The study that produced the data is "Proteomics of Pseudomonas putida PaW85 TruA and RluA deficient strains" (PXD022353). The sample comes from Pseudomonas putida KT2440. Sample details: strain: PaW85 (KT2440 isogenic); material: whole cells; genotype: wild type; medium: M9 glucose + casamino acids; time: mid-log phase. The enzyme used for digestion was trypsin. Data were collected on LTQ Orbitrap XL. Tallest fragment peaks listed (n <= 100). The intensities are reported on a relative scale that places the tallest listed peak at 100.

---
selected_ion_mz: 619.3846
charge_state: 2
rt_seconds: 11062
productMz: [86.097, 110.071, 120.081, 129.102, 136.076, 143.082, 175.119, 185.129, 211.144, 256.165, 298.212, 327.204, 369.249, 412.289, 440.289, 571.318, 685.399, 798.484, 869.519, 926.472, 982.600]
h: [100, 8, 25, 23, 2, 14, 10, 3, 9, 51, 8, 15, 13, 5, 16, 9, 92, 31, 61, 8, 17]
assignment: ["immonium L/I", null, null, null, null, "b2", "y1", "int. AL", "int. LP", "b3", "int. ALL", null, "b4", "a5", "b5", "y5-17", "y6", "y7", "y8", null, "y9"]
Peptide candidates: {"AALLALPNVSLR": "near certain"}
Modified residues: none; Theoretical neutral mass: 1236.7554 Da; Backbone bonds with an ion: 6 of 11; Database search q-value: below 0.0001